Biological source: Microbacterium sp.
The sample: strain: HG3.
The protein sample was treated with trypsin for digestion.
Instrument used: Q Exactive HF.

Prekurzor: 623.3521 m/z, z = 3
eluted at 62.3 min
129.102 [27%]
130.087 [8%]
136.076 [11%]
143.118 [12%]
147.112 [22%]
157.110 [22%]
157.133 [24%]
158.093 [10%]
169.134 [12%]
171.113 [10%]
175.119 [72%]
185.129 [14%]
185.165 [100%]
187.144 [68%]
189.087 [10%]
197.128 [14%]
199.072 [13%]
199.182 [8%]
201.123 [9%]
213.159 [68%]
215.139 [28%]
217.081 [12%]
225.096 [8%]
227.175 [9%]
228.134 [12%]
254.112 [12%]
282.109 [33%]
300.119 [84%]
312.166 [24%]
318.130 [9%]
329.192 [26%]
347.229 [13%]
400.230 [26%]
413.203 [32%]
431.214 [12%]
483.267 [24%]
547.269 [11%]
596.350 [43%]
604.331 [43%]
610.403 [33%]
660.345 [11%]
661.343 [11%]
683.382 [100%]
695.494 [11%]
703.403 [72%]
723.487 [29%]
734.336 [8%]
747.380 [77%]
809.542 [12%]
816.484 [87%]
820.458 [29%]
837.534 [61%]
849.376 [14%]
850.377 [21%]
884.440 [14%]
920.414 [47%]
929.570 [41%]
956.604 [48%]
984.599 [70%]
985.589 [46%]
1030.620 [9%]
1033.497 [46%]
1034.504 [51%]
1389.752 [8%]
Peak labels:
y1: 175.119
y3: 329.192
y4: 400.230
y5: 547.269
y6: 660.345
y7: 747.380
y8: 884.440
b6: 610.403
b7: 723.487
b8: 837.534
b9: 984.599
y1-18: 157.110
y1-17: 158.093
y3-17: 312.166
y5-64: 483.267
y6-64: 596.350
y7-64: 683.382
a7: 695.494
a9: 956.604
int. VGA: 228.134
Top candidate: RLLVGALNFHSLM[+15.9949]APGR
Probability: 99%
Other candidates: none in contention
Modified residues: oxidation on M13
Calculated mass: 1867.0251 Da
Mass error: +5.0 ppm
Intensity explained: 37%
Bond coverage: 10 of 16
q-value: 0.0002
Precursor neutral mass: 1867.034 Da
Another precursor seems to contribute: DTTLLVEQSIK (2+), giving y1 147.112, b2 217.081, b3 318.130, y3 347.229, b4 431.214, y5 604.331, y6 703.403, y7 816.484, y8 929.570, y9 1030.620